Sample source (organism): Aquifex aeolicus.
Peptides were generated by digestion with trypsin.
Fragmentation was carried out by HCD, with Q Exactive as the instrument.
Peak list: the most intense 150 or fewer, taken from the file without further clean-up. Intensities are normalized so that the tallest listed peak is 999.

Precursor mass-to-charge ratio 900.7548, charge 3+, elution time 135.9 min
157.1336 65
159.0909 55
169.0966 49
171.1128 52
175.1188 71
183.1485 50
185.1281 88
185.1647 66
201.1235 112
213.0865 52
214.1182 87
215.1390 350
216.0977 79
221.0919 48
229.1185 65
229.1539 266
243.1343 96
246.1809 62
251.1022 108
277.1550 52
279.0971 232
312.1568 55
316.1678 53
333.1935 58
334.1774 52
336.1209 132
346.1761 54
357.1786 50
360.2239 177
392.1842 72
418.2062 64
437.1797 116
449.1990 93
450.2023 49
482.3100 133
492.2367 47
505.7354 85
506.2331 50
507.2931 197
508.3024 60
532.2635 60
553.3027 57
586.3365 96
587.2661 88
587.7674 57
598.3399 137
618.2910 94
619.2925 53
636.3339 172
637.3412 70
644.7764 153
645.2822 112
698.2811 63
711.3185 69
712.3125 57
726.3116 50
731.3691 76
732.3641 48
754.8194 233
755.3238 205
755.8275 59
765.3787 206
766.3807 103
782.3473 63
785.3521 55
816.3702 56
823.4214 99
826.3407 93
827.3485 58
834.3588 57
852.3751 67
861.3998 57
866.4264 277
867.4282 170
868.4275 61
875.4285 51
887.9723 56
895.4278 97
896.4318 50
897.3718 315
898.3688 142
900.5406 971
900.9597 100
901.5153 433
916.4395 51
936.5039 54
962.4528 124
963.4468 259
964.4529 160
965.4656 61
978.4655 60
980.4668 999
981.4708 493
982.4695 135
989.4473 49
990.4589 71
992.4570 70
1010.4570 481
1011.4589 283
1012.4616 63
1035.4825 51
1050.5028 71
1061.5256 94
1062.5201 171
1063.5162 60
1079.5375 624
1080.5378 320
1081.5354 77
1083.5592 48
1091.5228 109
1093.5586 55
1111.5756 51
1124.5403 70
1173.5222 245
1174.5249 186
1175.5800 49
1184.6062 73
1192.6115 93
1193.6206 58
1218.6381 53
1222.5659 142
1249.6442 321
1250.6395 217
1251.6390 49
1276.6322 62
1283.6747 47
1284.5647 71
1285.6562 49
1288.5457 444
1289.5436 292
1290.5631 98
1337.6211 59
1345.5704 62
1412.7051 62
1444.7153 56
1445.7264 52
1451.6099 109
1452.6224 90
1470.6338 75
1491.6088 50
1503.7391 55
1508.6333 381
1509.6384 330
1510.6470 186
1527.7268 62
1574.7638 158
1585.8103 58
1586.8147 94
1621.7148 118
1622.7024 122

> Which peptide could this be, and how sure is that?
{"DPSHPYEALYDYGLVNTEEFNVK": 0.99}

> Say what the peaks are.
246.18 y2; 360.22 y3; 507.29 y4; 636.33 y5; 765.38 y6; 866.43 y7; 980.47 y8; 1079.54 y9; 1192.61 y10; 1249.64 y11; 1412.71 y12; 1527.73 y13; 213.09 b2; 437.18 b4; 826.34 b7; 897.37 b8; 1010.46 b9; 505.74 b9^2; 1173.52 b10; 587.27 b10^2; 1288.55 b11; 644.78 b11^2; 1451.61 b12; 726.31 b12^2; 1508.63 b13; 754.82 b13^2; 1621.71 b14; 229.15 y2-NH3; 962.45 y8-H2O; 963.45 y8-NH3; 1061.53 y9-H2O; 1062.52 y9-NH3; 157.13 AL-CO internal; 171.11 GL internal; 185.13 AL internal; 214.12 VN internal; 216.10 NT internal; 221.09 YG internal; 251.10 YD-CO internal; 277.16 LY internal; 279.10 YD internal; 334.18 YGL internal; 336.12 DYG internal; 392.18 LYD internal; 506.23 b9^2+i; 587.77 b10^2+i; 637.34 y5+i; 645.28 b11^2+i; 755.32 b13^2+i; 755.83 b13^2+2i; 766.38 y6+i; 827.35 b7+i; 867.43 y7+i; 868.43 y7+2i; 898.37 b8+i; 964.45 y8-NH3+i; 981.47 y8+i; 982.47 y8+2i; 1011.46 b9+i; 1012.46 b9+2i; 1063.52 y9-NH3+i; 1080.54 y9+i; 1081.54 y9+2i; 1174.52 b10+i; 1193.62 y10+i; 1250.64 y11+i; 1251.64 y11+2i; 1289.54 b11+i; 1452.62 b12+i; 1509.64 b13+i; 1510.65 b13+2i

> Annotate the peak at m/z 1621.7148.
m/z 1621.7148 is due to b14, that is, the first 14 residues (DPSHPYEALYDYGL), charge 1+.

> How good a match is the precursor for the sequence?
Expected m/z 900.7537; deviation +1.3 ppm.

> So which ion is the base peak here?
m/z 980.4668 is identified as y8, representing the last 8 residues (NTEEFNVK), charge 1+.

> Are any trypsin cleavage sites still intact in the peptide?
Zero missed sites.